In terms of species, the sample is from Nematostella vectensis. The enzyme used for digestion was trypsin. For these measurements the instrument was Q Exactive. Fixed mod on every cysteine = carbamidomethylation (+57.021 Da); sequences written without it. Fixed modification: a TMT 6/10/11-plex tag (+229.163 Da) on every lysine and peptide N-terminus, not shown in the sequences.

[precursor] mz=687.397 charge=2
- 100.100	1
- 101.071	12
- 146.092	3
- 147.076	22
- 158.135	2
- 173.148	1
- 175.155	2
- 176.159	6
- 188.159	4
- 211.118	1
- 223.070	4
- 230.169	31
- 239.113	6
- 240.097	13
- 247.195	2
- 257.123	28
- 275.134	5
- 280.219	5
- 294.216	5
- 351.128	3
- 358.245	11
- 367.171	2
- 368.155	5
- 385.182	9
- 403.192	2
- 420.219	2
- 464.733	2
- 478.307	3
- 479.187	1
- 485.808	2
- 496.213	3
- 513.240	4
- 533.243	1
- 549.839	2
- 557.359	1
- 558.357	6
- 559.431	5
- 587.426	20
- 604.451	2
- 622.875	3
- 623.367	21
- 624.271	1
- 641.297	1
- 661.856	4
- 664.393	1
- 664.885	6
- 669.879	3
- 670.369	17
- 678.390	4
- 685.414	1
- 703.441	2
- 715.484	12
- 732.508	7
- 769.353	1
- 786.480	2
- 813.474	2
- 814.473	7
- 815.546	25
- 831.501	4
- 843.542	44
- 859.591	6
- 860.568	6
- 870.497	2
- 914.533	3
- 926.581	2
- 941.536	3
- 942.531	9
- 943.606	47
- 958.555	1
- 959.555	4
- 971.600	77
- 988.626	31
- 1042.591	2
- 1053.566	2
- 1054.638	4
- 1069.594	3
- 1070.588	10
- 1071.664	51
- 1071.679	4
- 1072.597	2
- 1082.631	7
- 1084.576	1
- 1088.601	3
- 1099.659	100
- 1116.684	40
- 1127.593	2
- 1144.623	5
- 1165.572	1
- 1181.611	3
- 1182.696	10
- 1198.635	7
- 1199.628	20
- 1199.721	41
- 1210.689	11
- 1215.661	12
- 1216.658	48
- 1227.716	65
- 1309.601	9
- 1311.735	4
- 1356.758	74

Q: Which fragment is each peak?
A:
imm. Q 101.071
y1+ 147.076
intact tag 230.169
y2-H2O+ 257.123
y2+ 275.134
y3-H2O+ 385.182
y3+ 403.192
y4-H2O+ 513.240
a1+ 559.431
b1+ 587.426
prec-H2O++ 678.390
b2+ 715.484
a3+ 815.546
b3+ 843.542
a4+ 943.606
b4+ 971.600
a5+ 1071.664
b5-NH3+ 1082.631
b5+ 1099.659
a6+ 1199.721
b6-NH3+ 1210.689
b6+ 1227.716

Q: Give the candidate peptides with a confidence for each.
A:
* KQQQQQQ: 99%

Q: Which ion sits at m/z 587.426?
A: mz=587.426; ion=b1+; description=the first residue (K), charge 1+